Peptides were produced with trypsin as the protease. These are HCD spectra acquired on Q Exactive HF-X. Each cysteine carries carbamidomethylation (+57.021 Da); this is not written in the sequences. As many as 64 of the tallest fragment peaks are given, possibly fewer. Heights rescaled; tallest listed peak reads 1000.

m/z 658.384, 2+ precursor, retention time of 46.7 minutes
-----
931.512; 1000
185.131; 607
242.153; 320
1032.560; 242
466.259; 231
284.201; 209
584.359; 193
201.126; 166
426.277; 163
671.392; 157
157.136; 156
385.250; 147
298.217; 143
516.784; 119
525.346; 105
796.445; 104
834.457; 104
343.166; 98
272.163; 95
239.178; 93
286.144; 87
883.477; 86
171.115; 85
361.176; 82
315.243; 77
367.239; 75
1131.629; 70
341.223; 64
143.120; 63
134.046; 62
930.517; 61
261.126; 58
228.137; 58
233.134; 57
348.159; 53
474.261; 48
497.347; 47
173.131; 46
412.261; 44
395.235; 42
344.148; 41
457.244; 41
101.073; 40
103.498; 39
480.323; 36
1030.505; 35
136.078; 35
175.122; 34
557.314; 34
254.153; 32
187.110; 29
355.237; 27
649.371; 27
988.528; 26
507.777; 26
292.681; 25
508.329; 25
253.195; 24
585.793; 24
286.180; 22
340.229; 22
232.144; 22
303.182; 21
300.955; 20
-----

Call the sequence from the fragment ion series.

From precursor m/z 658.384 and charge 2+, the neutral mass comes to 1314.753 Da.

y-ion ladder, read starting at the C-terminus, from H2O plus a proton (19.018):
y1 175.122: +156.104 = R
y2 232.144: +57.022 = G
y3 303.182: +71.038 = A
y ion 584.359: +281.177 = residues not identified by this step
y ion 671.392: +87.033 = S
y ion 834.457: +163.065 = Y
y ion 931.512: +97.055 = P
y ion 1032.560: +101.048 = T
y ion 1131.629: +99.069 = V
From the last y ion to the intact peptide (MH+): 184.13 = possibly A + L/I

From the N-terminus, the b series, with one proton (1.007) as its origin:
b2 185.131: +184.124 = possibly A + L/I
b3 284.201: +99.070 = V
b4 385.250: +101.049 = T

What the steps support is <184.124>VTPYS<281.177>AGR; they leave the rest open.

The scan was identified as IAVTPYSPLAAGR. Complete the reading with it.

184.124: IA, 184.121 by calculation
281.177: PLA, 281.174 by calculation
Total: 1314.730 Da calculated, 1314.753 Da from the precursor.

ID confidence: confident, 99%
Ion assignments: 175.122 [y1], 232.144 [y2], 303.182 [y3], 584.359 [y6], 292.681 [y6++], 671.392 [y7], 834.457 [y8], 931.512 [y9], 466.259 [y9++], 1032.560 [y10], 516.784 [y10++], 1131.629 [y11], 185.131 [b2], 284.201 [b3], 385.250 [b4], 507.777 [y10-H2O++], 557.314 [y11-H2O++], 367.239 [b4-H2O], 157.136 [a2], 649.371 [precursor-H2O++], 143.120 [int AV-CO], 171.115 [int AV], 173.131 [int VT-CO], 201.126 [int VT], 254.153 [int AVT-H2O], 261.126 [int PY], 272.163 [int AVT], 348.159 [int PYS], 136.078 [immonium Y]